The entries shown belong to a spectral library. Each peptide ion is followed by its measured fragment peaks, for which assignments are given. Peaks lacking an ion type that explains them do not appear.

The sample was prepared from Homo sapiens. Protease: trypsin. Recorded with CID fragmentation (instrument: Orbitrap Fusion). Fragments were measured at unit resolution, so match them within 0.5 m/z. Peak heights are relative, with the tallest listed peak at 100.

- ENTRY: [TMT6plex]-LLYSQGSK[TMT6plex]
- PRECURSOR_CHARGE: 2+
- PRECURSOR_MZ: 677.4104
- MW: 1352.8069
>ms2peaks
315.2 : 26 [a1]
343.1 : 65 [b1]
376.2 : 19 [y1]
428.2 : 7 [a2]
456.2 : 72 [b2]
463.2 : 18 [y2]
520.3 : 52 [y3]
591.4 : 9 [a3]
619.3 : 50 [b3]
648.4 : 22 [y4]
668.5 : 77 [prec-H2O++]
706.4 : 18 [b4]
735.4 : 86 [y5]
736.3 : 8 [y5 isotope]
816.5 : 8 [b5-H2O]
834.4 : 19 [b5]
891.4 : 9 [b6]
898.4 : 100 [y6]
899.4 : 7 [y6 isotope]
978.4 : 14 [b7]
1011.5 : 88 [y7]
1012.3 : 10 [y7 isotope]
$$$$
Match probability: 0.99

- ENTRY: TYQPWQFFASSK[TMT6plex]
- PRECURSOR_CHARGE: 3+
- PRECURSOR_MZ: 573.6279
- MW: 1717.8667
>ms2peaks
237.0 : 13 [a2]
265.0 : 15 [b2]
275.7 : 12 [y3++]
376.3 : 72 [y1]
377.2 : 23 [y1 isotope]
393.2 : 16 [b3]
458.1 : 24 [y6++]
463.2 : 39 [y2]
464.2 : 15 [y2 isotope]
550.2 : 97 [y3]
585.5 : 66 [b9++]
621.3 : 32 [y4]
622.3 : 17 [y4 isotope]
628.9 : 38 [b10++]
658.3 : 11 [b5-H2O]
663.7 : 100 [y9++]
672.5 : 50 [b11++]
728.2 : 53 [y10++]
804.3 : 29 [b6]
951.3 : 12 [b7]
$$$$
Match probability: 0.99

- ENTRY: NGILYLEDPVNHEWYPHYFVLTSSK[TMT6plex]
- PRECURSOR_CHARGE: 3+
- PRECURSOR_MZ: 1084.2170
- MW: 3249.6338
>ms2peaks
463.3 : 11 [y2]
550.4 : 14 [y3]
651.3 : 27 [y4]
704.5 : 18 [y10++]
764.4 : 27 [y5]
863.4 : 14 [y6]
1010.5 : 19 [y7]
1011.8 : 22 [y14++]
1039.6 : 16 [b17++]
1121.2 : 14 [b18++]
1158.0 : 13 [y17-H2O++]
1167.3 : 100 [y17++]
1173.5 : 22 [y8]
1194.5 : 24 [b19++]
1224.8 : 42 [y18++]
1244.0 : 13 [b20++]
1289.5 : 21 [y19++]
1300.8 : 29 [b21++]
1345.9 : 41 [y20++]
1407.7 : 18 [y10]
1427.4 : 37 [y21++]
1484.0 : 29 [y22++]
1843.7 : 20 [b15]
1844.7 : 20 [b15 isotope]
$$$$
Match probability: 0.99